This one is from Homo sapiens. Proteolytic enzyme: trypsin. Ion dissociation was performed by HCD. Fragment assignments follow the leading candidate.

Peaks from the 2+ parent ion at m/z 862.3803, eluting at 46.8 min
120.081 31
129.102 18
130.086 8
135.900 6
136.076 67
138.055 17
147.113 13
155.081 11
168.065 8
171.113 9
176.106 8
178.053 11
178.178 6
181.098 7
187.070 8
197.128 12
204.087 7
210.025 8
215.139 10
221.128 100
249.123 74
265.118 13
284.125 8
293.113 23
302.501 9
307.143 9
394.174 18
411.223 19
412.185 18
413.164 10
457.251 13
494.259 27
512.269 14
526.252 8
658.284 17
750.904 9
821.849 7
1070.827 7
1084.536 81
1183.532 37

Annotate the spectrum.
mz,ion
147.113,y(1) +K
307.143,y(2) +C(+57.02)
394.174,y(3) +S
658.284,y(5) +TY
1183.532,y(10)
249.123,b(2) +TF
412.185,b(3) +Y
129.102,y(1)-18
130.086,y(1)-17
221.128,a(2)
155.081,PG internal
187.070,GE internal
197.128,IT-18 internal
215.139,IT internal
265.118,TY internal
284.125,EPG internal
293.113,YE internal
413.164,EPGE internal
526.252,PGEEI internal
120.081,F immonium
136.076,Y immonium

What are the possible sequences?
TFYEPGEEITYSC(+57.02)K
Probability correct: 0.99

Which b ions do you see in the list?
b2 and b3.

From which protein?
Beta-2-glycoprotein 1 (APOH, P02749), residues 39 to 52.

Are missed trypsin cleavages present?
Zero missed sites.

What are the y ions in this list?
y1, y2, y3, y5 and y10.